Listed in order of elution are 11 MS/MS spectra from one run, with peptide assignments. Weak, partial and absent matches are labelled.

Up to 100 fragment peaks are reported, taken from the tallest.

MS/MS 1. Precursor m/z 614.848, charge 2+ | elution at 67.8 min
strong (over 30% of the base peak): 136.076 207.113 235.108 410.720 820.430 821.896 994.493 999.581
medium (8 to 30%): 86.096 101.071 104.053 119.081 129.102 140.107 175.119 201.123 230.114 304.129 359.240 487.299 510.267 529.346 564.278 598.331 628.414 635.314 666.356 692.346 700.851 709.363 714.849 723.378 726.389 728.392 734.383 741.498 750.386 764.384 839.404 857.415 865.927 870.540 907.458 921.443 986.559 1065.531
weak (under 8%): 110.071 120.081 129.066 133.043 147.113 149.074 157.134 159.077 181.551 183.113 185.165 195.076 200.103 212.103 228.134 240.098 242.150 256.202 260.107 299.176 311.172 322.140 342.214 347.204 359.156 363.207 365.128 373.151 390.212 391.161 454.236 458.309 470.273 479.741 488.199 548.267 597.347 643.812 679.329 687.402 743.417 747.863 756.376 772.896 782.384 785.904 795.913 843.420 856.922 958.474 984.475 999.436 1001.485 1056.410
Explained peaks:
175.119 → y1+
458.309 → y3+
529.346 → y4+
628.414 → y5+
741.498 → y6+
870.540 → y7+
999.581 → y8+
230.114 → b2+
359.156 → b3+
488.199 → b4+
212.103 → b2-H2O+
86.096 → imm(L/I)
101.071 → imm(Q)
Possible sequences:
* TQEEIVAK[+56.0262]VR [0.35]

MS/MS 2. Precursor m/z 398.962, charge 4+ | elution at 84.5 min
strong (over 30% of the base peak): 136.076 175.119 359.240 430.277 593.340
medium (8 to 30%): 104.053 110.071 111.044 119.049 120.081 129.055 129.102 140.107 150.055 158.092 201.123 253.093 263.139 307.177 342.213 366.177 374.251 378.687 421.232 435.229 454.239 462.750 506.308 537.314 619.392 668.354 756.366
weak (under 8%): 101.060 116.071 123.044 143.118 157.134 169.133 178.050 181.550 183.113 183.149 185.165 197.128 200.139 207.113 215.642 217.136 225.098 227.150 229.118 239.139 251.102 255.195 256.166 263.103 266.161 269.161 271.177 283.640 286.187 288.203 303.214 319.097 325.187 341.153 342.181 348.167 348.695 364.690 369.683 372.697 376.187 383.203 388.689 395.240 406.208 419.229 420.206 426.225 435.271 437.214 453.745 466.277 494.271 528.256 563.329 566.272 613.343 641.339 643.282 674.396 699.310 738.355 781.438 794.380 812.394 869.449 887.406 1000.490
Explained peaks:
175.119 → y1+
359.240 → y2+
430.277 → y3+
215.642 → y3++
593.340 → y4+
229.118 → b2+
366.177 → b3+
494.271 → b4+
641.339 → b5+
756.366 → b6+
378.687 → b6++
869.449 → b7+
435.229 → b7++
1000.490 → b8+
158.092 → y1-NH3+
342.213 → y2-NH3+
348.167 → b3-H2O+
738.355 → b6-H2O+
369.683 → b6-H2O++
426.225 → b7-H2O++
201.123 → a2+
466.277 → a4+
613.343 → a5+
225.098 → DH-CO internal
253.093 → DH internal
256.166 → AK[+56.0262] internal
263.103 → FD internal
266.161 → HK internal
376.187 → FDL internal
419.229 → YAK[+56.0262] internal
528.256 → DHKF internal
104.053 → imm(M)
110.071 → imm(H)
120.081 → imm(F)
136.076 → imm(Y)
Possible sequences:
* LDHKFDLMYAK[+56.0262]R [0.90]

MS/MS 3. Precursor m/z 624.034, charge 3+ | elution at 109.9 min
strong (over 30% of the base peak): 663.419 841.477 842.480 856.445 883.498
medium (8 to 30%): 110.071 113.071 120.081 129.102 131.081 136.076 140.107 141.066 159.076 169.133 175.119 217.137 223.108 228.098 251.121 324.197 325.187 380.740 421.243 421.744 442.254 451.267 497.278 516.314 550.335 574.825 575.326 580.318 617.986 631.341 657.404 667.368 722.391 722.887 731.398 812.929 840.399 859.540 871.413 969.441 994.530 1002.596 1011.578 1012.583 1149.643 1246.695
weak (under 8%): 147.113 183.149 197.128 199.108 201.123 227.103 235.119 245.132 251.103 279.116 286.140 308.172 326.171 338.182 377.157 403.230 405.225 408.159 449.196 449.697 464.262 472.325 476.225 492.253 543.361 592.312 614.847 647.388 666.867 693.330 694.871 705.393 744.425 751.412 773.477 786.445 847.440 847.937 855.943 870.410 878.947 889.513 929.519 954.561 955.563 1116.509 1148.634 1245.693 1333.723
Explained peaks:
175.119 → y1+
472.325 → y3+
543.361 → y4+
657.404 → y5+
786.445 → y6+
883.498 → y7+
442.254 → y7++
201.123 → b2+
338.182 → b3+
451.267 → b4+
550.335 → b5+
663.419 → b6+
380.740 → b7++
859.540 → b8+
994.530 → y8-NH3+
497.278 → y8-H2O++
325.187 → PVQ internal
110.071 → imm(H)
Possible sequences:
* ISHLVLPVQPENALK[+56.0262]R [0.90]

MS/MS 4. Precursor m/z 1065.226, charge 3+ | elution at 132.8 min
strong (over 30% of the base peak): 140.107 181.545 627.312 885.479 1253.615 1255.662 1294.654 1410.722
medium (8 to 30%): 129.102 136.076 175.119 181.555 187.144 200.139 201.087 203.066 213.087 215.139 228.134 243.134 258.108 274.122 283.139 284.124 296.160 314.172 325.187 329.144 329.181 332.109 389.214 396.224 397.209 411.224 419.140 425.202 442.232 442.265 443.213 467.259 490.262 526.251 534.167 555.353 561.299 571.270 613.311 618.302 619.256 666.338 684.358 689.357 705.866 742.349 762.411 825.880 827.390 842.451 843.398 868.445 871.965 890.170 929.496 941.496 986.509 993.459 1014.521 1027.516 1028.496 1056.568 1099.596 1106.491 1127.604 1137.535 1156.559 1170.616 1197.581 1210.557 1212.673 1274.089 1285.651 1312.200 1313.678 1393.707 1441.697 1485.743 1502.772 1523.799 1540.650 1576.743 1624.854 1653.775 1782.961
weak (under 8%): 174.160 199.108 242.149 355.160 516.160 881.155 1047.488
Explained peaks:
389.214 → y3+
490.262 → y4+
561.299 → y5+
689.357 → y6+
885.479 → y8+
1014.521 → y9+
1127.604 → y10+
1313.678 → y12+
1410.722 → y13+
705.866 → y13++
1523.799 → y14+
762.411 → y14++
243.134 → b2+
314.172 → b3+
443.213 → b4+
571.270 → b5+
684.358 → b6+
941.496 → b9+
1485.743 → b14+
1782.961 → b16+
129.102 → y1-H2O+
868.445 → y8-NH3+
1393.707 → y13-NH3+
296.160 → b3-H2O+
425.202 → b4-H2O+
215.139 → a2+
284.124 → PGE internal
325.187 → PVQ internal
329.144 → AEQ internal
396.224 → PVQA internal
397.209 → LPGE internal
442.232 → LAEQ internal
442.265 → KEK[+56.0262] internal
526.251 → PGELE internal
555.353 → KEK[+56.0262]L internal
Possible sequences:
* ELAEQLGLSTGEKEK[+56.0262]LPGELEPVQATQNK selected as M+1 [0.65]
* ELAEQLGLSTGEK[+56.0262]EKLPGELEPVQATQNK selected as M+1 [0.10]

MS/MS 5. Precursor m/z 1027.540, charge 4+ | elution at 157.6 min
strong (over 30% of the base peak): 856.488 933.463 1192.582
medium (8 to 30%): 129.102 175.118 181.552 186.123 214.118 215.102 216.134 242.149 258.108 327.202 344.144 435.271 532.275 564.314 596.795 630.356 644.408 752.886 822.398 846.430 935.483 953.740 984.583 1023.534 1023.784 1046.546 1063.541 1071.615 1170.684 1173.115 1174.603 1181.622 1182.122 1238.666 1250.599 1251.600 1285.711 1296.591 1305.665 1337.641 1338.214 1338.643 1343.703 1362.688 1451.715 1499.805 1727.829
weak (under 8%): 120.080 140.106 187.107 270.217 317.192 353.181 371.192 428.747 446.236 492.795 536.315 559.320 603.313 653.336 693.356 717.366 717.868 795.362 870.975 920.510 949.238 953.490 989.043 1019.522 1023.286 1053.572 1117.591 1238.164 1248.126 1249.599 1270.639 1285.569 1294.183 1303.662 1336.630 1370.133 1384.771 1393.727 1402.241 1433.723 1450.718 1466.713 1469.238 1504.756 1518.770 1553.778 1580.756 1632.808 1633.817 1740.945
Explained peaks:
175.118 → y1+
644.408 → y6+
856.488 → y8+
428.747 → y8++
984.583 → y9+
492.795 → y9++
1071.615 → y10+
536.315 → y10++
1170.684 → y11+
1285.711 → y12+
1384.771 → y13+
1499.805 → y14+
1740.945 → y16+
870.975 → y16++
920.510 → y17++
989.043 → y18++
1117.591 → y20++
1181.622 → y21++
1238.164 → y22++
1270.639 → y33+++
435.271 → b3+
564.314 → b4+
693.356 → b5+
822.398 → b6+
935.483 → b7+
1063.541 → b8+
532.275 → b8++
1192.582 → b9+
596.795 → b9++
1305.665 → b10+
653.336 → b10++
1433.723 → b11+
717.366 → b11++
1504.756 → b12+
752.886 → b12++
1632.808 → b13+
1248.126 → b20++
1469.238 → b24++
1518.770 → b25++
1173.115 → y21-NH3++
1553.778 → b26-NH3++
270.217 → a2+
1023.286 → precursor-NH3++++
187.107 → VS internal
215.102 → DV internal
216.134 → SK internal
242.149 → IQ internal
258.108 → QE internal
353.181 → EIQ-H2O internal
371.192 → EIQ internal
717.868 → b11++ isotope
1023.534 → precursor-NH3++++ isotope
1023.784 → precursor-NH3++++ 2nd isotope
1182.122 → y21++ isotope
1238.666 → y22++ isotope
1633.817 → b13+ isotope
Possible sequences:
* K[+56.0262]LHEEEIQELQAQIQEQHVQIDVDVSKPDLTAALR [0.55]
* [+56.0262]-KLHEEEIQELQAQIQEQHVQIDVDVSKPDLTAALR [0.15]

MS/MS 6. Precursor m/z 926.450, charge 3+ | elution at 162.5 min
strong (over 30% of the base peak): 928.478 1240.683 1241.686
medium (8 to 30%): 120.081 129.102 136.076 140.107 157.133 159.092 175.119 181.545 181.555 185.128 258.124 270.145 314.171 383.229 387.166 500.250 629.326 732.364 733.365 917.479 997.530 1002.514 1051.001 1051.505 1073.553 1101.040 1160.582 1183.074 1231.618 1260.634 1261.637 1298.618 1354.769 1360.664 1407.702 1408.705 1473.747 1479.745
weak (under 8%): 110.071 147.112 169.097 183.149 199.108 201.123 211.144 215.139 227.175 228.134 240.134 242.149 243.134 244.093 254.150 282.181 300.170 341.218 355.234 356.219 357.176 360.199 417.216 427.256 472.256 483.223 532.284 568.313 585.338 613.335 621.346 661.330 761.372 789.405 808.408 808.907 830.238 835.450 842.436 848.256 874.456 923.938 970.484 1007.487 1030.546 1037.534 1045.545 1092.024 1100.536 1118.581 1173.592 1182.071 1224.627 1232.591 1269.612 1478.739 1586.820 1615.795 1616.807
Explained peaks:
175.119 → y1+
360.199 → y3+
532.284 → y5+
661.330 → y6+
732.364 → y7+
185.128 → b2+
417.216 → b4+
157.133 → a2+
110.071 → imm(H)
120.081 → imm(F)
136.076 → imm(Y)
Possible sequences:
* AIMTYVSSFYHAFSGAQK[+56.0262]AETAANR [0.25]

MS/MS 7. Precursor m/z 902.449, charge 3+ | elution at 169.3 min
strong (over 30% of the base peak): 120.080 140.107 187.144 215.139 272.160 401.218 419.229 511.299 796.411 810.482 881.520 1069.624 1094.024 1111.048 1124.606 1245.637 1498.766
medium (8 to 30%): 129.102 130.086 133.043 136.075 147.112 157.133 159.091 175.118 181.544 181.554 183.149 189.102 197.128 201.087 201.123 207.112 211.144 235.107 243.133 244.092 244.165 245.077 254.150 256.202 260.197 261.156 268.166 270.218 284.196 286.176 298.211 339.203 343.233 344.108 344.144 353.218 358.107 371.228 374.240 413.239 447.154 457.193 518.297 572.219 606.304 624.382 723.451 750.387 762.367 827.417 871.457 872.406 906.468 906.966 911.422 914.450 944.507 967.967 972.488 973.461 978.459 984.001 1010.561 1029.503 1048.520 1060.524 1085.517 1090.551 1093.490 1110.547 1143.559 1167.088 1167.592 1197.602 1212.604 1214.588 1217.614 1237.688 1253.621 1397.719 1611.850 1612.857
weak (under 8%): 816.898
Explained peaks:
147.112 → y1+
260.197 → y2+
374.240 → y3+
511.299 → y4+
624.382 → y5+
723.451 → y6+
810.482 → y7+
881.520 → y8+
1010.561 → y9+
1124.606 → y10+
1237.688 → y11+
1397.719 → y12+
1498.766 → y13+
1611.850 → y14+
906.468 → y16++
1029.503 → y18++
1094.024 → y19++
1143.559 → y20++
235.107 → b2+
419.229 → b3+
518.297 → b4+
762.367 → b6+
1093.490 → b9+
129.102 → y1-H2O+
130.086 → y1-NH3+
1085.517 → y19-NH3++
401.218 → b3-H2O+
207.112 → a2+
344.144 → VED internal
353.218 → SK[+56.0262]V-H2O internal
371.228 → SK[+56.0262]V internal
413.239 → K[+56.0262]VE internal
447.154 → EDMA internal
120.080 → imm(F)
133.043 → imm(C(cam))
906.966 → y16++ isotope
1612.857 → y14+ isotope
Possible sequences:
* FSK[+56.0262]VEDMAELTC[+57.0215]LNEASVLHNLK selected as M+1 [0.90]

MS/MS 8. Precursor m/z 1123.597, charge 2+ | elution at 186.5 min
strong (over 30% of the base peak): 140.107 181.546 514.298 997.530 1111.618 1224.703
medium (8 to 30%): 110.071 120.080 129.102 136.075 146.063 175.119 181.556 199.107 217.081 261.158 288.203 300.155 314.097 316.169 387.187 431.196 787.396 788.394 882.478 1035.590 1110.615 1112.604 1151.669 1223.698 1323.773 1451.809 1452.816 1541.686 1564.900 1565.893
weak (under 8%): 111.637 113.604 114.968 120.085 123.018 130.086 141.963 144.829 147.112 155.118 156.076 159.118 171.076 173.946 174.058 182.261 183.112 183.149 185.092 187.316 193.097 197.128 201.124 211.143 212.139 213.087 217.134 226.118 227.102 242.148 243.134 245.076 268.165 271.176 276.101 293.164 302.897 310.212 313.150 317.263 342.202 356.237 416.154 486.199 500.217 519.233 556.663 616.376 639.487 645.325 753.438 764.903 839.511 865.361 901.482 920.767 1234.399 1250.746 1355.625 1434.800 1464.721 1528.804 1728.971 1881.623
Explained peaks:
175.119 → y1+
288.203 → y2+
514.298 → y4+
787.396 → y7+
997.530 → y9+
1110.615 → y10+
1223.698 → y11+
1451.809 → y13+
1564.900 → y14+
316.169 → b2+
431.196 → b3+
271.176 → y2-NH3+
500.217 → b4-H2O+
268.165 → PLG internal
342.202 → IEV internal
387.187 → K[+56.0262]DS internal
136.075 → imm(Y)
788.394 → y7+ isotope
1111.618 → y10+ isotope
1224.703 → y11+ isotope
1452.816 → y13+ isotope
1565.893 → y14+ isotope
Possible sequences:
* MK[+56.0262]DSYIEVLLPLGSEPELR selected as M+1 [0.90]

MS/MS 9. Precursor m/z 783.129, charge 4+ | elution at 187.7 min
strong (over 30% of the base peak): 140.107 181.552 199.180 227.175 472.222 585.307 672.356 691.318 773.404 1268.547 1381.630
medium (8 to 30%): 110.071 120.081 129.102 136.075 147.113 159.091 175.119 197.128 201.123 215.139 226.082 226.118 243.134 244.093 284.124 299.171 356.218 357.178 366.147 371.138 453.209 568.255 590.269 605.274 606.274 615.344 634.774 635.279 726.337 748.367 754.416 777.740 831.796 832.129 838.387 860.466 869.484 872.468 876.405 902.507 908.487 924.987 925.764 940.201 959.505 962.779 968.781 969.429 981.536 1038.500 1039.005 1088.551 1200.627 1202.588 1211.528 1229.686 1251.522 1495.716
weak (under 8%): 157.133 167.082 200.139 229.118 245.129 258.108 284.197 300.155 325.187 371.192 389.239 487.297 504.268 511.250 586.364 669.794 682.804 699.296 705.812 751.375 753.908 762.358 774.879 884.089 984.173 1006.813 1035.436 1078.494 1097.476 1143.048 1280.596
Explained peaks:
175.119 → y1+
453.209 → y3+
590.269 → y4+
691.318 → y5+
838.387 → y6+
969.429 → y7+
1097.476 → y8+
1211.528 → y9+
606.274 → y9++
1268.547 → y10+
634.774 → y10++
1381.630 → y11+
876.405 → y15++
1038.500 → y18++
227.175 → b2+
356.218 → b3+
1251.522 → y10-NH3+
682.804 → y11-NH3++
199.180 → a2+
258.108 → ADA internal
284.197 → ILG internal
299.171 → QVA internal
300.155 → DAI internal
325.187 → PQV internal
357.178 → VADA internal
371.192 → ADAI internal
511.250 → PQVAD internal
110.071 → imm(H)
120.081 → imm(F)
136.075 → imm(Y)
1039.005 → y18++ isotope
Possible sequences:
* LLEMN[+0.9840]LMHAPQVADAILGNQMFTHYDR [0.80]
* LLEMNLMHAPQ[+0.9840]VADAILGNQMFTHYDR [0.15]

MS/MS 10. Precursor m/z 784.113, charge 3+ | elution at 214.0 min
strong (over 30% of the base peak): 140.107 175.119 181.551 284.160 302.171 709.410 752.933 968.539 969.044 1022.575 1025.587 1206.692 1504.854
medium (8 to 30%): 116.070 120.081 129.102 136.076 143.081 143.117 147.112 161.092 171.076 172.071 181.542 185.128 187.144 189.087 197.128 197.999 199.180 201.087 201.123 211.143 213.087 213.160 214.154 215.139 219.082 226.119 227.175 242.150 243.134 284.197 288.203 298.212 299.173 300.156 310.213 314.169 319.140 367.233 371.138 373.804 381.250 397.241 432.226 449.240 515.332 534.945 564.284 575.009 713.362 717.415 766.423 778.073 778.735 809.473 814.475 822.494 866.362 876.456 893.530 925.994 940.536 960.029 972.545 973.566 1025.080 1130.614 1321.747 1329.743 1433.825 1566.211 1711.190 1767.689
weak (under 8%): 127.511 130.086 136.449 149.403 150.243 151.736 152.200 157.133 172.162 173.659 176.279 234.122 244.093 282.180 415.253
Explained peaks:
175.119 → y1+
288.203 → y2+
515.332 → y4+
709.410 → y6+
822.494 → y7+
893.530 → y8+
1022.575 → y9+
1206.692 → y10+
1433.825 → y12+
717.415 → y12++
1504.854 → y13+
752.933 → y13++
809.473 → y14++
968.539 → y17++
1025.080 → y18++
189.087 → b2+
302.171 → b3+
415.253 → b4+
960.029 → y17-NH3++
171.076 → b2-H2O+
284.160 → b3-H2O+
397.241 → b4-H2O+
161.092 → a2+
157.133 → IA-CO internal
172.071 → GN internal
185.128 → IA internal
187.144 → TI-CO internal
197.128 → TI-H2O internal
199.180 → II-CO internal
201.087 → EA internal
213.160 → VI internal
215.139 → TI internal
227.175 → II internal
242.150 → ALG internal
284.197 → IIG internal
298.212 → LK[+56.0262] internal
299.173 → IAN internal
314.169 → K[+56.0262]E internal
319.140 → GNF internal
432.226 → IGNF internal
120.081 → imm(F)
969.044 → y17++ isotope
Possible sequences:
* STIIGNFIANLK[+56.0262]EALGHQVIR [0.90]

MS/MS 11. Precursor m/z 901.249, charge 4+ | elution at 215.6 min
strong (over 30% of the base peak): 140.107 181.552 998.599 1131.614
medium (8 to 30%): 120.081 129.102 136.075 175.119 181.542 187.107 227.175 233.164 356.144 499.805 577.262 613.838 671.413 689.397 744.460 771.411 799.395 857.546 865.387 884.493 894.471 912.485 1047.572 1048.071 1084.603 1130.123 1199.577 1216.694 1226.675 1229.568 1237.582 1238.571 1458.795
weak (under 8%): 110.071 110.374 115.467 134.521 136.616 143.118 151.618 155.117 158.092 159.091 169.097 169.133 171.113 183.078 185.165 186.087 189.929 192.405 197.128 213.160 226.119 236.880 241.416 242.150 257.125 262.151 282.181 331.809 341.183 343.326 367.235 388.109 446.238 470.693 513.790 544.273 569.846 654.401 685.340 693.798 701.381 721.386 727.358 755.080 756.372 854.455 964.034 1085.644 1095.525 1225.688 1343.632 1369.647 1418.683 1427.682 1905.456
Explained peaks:
175.119 → y1+
262.151 → y2+
771.411 → y7+
884.493 → y8+
1084.603 → y10+
1047.572 → y19++
1131.614 → y21++
186.087 → b2+
257.125 → b3+
799.395 → b8+
912.485 → b9+
1225.688 → b12+
894.471 → b9-H2O+
158.092 → a2+
282.181 → LPA internal
110.071 → imm(H)
1048.071 → y19++ isotope
Possible sequences:
* NAAQELATLLLSLPAPASVQQQSK[+56.0262]SLLASLHTSR selected as M+2 [0.40]

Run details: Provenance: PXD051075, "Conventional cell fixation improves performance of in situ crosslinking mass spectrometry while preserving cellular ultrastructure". The study covers Escherichia coli and Homo sapiens. Recorded for this sample: strain: A549; material: cells; treatment: 4% formaldehyde fixation; dose: 1 mM labeling reagent; time: 30 min labeling; medium: Ham's F-12K with 10% FBS. Enzyme: trypsin. Instrument used: Orbitrap Eclipse. Fragmentation used: HCD.